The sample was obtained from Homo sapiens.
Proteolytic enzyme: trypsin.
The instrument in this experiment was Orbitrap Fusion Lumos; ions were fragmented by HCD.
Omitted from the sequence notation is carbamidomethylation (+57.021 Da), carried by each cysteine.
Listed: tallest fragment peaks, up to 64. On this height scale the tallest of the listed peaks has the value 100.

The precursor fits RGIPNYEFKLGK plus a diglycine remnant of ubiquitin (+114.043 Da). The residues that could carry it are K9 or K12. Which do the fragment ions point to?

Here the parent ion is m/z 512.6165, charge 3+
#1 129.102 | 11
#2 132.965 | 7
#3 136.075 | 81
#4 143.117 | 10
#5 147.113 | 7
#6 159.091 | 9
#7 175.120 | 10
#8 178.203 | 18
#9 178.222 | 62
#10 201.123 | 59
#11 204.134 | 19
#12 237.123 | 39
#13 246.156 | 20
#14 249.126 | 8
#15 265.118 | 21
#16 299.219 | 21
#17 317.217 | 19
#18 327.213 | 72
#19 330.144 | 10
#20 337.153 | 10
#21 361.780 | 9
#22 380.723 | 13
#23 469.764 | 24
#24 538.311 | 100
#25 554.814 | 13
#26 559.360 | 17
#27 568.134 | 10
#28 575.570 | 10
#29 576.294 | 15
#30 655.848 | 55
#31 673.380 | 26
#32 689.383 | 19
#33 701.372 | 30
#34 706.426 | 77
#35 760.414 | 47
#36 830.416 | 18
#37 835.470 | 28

The ions y1 at 147.113, y2 at 204.134 and y3 at 317.217 fit K9 and not K12. Site = K9; peptide = RGIPNYEFK[GG]LGK.

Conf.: 99%
Interpreted peaks:
mz,ion
129.10,y1-H2O
136.08,immonium Y
147.11,y1
204.13,y2
299.22,a3
317.22,y3
327.21,b3
538.31,b5
559.36,y4
673.38,a6
701.37,b6
706.43,y5
830.42,b7
835.47,y6